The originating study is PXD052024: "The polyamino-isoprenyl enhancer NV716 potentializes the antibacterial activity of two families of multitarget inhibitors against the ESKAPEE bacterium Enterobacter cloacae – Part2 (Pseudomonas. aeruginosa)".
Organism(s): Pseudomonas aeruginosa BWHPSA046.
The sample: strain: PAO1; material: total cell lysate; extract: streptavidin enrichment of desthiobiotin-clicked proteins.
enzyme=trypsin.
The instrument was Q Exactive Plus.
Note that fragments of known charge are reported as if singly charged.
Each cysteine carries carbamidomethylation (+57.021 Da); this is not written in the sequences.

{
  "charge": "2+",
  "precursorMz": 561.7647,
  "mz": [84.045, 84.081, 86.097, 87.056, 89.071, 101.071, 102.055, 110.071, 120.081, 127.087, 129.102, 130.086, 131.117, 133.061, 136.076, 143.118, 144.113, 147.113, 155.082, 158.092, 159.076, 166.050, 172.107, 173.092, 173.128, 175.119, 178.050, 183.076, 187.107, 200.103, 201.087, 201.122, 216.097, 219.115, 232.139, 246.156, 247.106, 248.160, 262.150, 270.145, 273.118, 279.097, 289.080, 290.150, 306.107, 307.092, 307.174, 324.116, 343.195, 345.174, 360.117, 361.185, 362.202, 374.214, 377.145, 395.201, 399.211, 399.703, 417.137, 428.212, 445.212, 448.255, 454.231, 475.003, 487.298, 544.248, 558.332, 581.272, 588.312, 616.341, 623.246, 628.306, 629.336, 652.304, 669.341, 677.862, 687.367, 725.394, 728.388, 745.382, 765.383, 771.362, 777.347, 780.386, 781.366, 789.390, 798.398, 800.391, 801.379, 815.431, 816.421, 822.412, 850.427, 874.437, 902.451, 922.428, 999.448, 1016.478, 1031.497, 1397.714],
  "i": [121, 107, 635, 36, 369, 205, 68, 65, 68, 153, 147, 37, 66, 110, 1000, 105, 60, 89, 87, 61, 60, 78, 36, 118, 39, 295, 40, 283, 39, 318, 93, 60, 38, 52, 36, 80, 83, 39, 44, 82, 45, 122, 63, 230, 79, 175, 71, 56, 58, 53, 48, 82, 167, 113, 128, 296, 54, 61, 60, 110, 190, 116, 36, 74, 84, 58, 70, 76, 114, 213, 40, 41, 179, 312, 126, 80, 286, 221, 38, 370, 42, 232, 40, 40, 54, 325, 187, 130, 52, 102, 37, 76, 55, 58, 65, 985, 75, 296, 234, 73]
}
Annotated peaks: no assignments
Peptide call: no reliable match
Neutral mass: 1121.515 Da